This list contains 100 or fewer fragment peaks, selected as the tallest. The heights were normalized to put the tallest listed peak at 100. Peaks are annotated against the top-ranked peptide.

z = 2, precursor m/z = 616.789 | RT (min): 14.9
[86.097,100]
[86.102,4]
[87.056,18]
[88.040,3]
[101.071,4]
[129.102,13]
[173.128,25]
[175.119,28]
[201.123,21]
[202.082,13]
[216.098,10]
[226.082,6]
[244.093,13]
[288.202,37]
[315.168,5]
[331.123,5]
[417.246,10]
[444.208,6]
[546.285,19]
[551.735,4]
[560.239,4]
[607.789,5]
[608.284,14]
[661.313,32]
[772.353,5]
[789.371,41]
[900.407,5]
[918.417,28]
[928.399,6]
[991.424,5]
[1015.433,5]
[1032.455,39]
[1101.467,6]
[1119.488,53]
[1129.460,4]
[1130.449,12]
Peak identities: 175.12 = y1 +R | 288.20 = y2 +L | 417.25 = y3 +E | 546.29 = y4 +E | 661.31 = y5 +D | 789.37 = y6 +Q | 918.42 = y7 +E | 1032.46 = y8 +N | 1119.49 = y9 +S | 201.12 = b2 +IS | 315.17 = b3 +N | 444.21 = b4 +E | 772.35 = y6-NH3 | 900.41 = y7-H2O | 1015.43 = y8-NH3 | 1101.47 = y9-H2O | 551.74 = y9-NH3++ | 173.13 = a2 | 607.79 = precursor-H2O++ | 202.08 = internal SN | 216.10 = internal NE-CO | 226.08 = internal NE-H2O | 244.09 = internal NE | 331.12 = internal SNE | 86.10 = Imm-L/I | 87.06 = Imm-N | 88.04 = Imm-D | 101.07 = Imm-Q
Candidates, best first:
- ISNEQDEELR, 0.99
Modified residues: none; Elemental formula: C49H81N15O22; Calculated mass: 1231.5681 Da; From protein: Uncharacterized protein (NEZAVI_LOCUS3782, A0A9P0H2R7); Residues the ladder does not order: none

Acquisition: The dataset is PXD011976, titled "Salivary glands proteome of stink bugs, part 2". The origin of the sample is Nezara viridula. Sample conditions: material: salivary glands; sex and stage: mature female; extract: soluble protein extract, trypsin digest. Proteins were digested with trypsin. Data were collected on Q Exactive Plus.